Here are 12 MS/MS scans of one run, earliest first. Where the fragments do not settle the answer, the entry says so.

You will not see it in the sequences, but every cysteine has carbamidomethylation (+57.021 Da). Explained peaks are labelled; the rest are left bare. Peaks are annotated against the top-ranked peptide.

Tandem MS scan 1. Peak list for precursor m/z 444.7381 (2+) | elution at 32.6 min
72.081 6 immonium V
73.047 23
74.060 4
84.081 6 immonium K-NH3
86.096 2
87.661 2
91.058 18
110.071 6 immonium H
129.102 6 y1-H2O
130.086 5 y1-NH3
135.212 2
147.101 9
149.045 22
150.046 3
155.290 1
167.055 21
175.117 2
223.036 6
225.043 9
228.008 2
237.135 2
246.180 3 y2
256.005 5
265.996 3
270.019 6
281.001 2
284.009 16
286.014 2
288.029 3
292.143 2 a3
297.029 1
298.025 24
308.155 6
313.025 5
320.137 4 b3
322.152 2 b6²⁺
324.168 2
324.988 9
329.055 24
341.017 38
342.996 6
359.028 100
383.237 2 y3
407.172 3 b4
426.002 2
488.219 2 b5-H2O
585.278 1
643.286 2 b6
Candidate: (pyro)-QAHSVHVK
Confidence: high
Bonds covered: 4 of 7
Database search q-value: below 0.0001
Protein: Chaperone protein DnaJ (dnaJ, P95830)
Observed mass: 887.462 Da
Order not fixed by the main ion series: Q1-H3, V7-K8

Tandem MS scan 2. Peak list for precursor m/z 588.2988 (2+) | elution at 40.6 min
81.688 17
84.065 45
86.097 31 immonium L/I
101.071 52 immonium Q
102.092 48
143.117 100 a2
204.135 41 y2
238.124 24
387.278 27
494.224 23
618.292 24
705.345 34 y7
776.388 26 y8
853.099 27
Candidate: GIQTASGDEIGK
Confidence: high
Bonds covered: 3 of 11
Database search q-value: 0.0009
Protein: Type I restriction-modification system, R subunit, putative (SPD_0784, A0A0H2ZP49)
Observed mass: 1174.583 Da
Order not fixed by the main ion series: G1-T4, S6-I10, G11-K12

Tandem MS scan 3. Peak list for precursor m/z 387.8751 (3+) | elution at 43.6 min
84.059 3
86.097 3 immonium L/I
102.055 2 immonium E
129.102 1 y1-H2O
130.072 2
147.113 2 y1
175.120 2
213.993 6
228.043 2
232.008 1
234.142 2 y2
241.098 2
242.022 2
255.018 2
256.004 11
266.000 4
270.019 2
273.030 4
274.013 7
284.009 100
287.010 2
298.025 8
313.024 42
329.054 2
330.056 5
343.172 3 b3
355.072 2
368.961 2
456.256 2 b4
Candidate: ARDLETEISK
Confidence: high
Bonds covered: 4 of 9
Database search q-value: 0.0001
Protein: Ribonucleoside-diphosphate reductase (nrdE, A0A0H2ZNG8)
Observed mass: 1160.603 Da
Order not fixed by the main ion series: A1-D3, E5-I8

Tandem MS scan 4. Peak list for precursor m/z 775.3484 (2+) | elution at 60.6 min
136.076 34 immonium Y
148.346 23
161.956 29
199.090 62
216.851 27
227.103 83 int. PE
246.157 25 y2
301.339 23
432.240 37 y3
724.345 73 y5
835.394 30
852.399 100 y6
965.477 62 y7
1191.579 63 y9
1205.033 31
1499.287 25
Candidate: EDNPEIQYEWAR
Confidence: very high
Bonds covered: 6 of 11
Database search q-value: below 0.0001
Protein: Oligoendopeptidase F (pepF, A0A0H2ZL72)
Observed mass: 1548.682 Da
Order not fixed by the main ion series: E1-N3, P4-E5, Y8-E9, A11-R12

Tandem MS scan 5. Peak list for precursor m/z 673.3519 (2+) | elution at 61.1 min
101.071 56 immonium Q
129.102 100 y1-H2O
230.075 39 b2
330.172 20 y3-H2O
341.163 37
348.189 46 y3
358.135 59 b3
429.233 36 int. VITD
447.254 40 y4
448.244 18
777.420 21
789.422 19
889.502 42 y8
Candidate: DNQVITDIVSNK
Confidence: high
Bonds covered: 5 of 11
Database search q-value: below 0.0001
Protein: Immunoglobulin A1 protease (iga, Q97QP7)
Observed mass: 1344.689 Da
Order not fixed by the main ion series: D1-N2, I5-I8, S10-K12

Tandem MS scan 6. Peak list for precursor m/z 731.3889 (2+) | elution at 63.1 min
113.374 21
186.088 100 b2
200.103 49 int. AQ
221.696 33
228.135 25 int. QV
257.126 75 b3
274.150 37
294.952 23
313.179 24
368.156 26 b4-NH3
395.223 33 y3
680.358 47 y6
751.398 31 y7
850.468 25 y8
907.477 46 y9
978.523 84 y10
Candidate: ANAQVAGVAGDITFK
Confidence: very high
Bonds covered: 8 of 14
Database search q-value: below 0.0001
Protein: THUMP domain-containing protein (SP_0373, A0A0H2UNG1)
Observed mass: 1460.763 Da
Order not fixed by the main ion series: A1-N2, Q4-V5, G10-I12, T13-K15

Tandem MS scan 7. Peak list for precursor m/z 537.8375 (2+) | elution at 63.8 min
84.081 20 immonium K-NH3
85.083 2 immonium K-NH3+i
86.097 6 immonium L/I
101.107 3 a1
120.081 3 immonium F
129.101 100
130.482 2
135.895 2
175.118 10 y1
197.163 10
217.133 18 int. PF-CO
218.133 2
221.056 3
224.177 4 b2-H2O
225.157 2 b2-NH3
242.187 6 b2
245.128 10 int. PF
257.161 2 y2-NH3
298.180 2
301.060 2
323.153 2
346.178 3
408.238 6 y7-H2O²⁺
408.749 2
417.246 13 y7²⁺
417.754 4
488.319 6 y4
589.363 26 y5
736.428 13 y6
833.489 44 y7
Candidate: KIPFTTLVR
Confidence: very high
Bonds covered: 5 of 8
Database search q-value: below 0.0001
Protein: DNA-directed RNA polymerase subunit beta (rpoB, Q04IK6)
Observed mass: 1073.660 Da
Order not fixed by the main ion series: K1-I2, T6-V8

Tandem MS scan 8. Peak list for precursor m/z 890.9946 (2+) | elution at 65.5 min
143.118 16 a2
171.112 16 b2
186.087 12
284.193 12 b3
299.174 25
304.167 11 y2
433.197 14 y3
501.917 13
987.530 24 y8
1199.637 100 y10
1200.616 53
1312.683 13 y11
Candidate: AVIGQLPDKVIVDEER
Confidence: high
Bonds covered: 7 of 15
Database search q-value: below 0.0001
Protein: Endopeptidase O (pepO, A0A0H2ZQ35)
Observed mass: 1779.975 Da
Order not fixed by the main ion series: A1-V2, G4-Q5, P7-D8, K9-D13, E15-R16

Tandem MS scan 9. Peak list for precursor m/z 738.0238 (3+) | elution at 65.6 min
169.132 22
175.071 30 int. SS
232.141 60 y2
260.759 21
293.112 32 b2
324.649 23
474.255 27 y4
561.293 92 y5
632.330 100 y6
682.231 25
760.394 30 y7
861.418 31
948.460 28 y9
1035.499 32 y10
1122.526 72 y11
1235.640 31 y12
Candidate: YENTCPVLLSSSTQASLEGR
Confidence: high
Bonds covered: 10 of 19
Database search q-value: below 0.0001
Protein: Capsular polysaccharide biosynthesis protein Cps4K (cps4K, A0A0H2UNG2)
Observed mass: 2211.050 Da
Order not fixed by the main ion series: Y1-E2, N3-L8, S12-T13, L17-E18, G19-R20

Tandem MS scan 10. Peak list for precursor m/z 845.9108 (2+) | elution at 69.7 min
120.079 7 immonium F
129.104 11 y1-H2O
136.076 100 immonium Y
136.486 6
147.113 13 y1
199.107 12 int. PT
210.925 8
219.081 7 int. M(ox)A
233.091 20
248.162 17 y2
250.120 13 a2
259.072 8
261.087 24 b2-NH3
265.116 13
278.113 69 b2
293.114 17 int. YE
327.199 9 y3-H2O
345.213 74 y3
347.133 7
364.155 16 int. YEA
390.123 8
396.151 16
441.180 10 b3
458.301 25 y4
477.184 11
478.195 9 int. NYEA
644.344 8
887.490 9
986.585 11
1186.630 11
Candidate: YNYEAVQM(ox)AFLPTK
Confidence: high
Bonds covered: 6 of 13
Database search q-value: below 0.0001
Protein: Formate acetyltransferase (pflB, A0A0H2ZQE4)
Observed mass: 1689.807 Da
Order not fixed by the main ion series: Y1-N2, E4-F10

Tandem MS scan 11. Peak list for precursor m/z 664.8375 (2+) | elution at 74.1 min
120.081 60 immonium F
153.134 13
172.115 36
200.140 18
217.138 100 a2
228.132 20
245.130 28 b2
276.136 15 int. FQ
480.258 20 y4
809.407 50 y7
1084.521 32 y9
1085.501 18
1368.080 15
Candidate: MIFQSLEFTGR
Confidence: high
Bonds covered: 3 of 10
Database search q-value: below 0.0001
Protein: Valine--tRNA ligase (valS, Q97S45)
Observed mass: 1327.660 Da
Order not fixed by the main ion series: M1-I2, F3-Q4, S5-E7, F8-R11

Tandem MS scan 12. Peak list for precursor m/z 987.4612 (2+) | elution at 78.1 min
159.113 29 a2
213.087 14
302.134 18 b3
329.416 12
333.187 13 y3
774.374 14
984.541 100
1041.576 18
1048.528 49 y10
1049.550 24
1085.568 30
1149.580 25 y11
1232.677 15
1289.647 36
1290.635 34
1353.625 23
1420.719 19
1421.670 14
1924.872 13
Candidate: SVDTSMGFTPLGGIM(ox)MGTR
Confidence: very low
Alternative assignments: SVDTSMGFTPLGGIMM(ox)GTR [very low]
These differ only in where the modification sits.
Observed mass: 1972.908 Da

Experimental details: Species in the dataset: Streptococcus pneumoniae TIGR4 and Streptococcus pneumoniae D39. Cell lysates of Streptococcus pneumoniae strains TIGR4, a TIGR4 prp deletion mutant and D39 were fractionated by size-exclusion chromatography to identify an unknown protease. Protein bands from SDS-PAGE of the collected fractions were excised and identified by LC-MS/MS. Digestion: trypsin. Spectra from Q Exactive HF.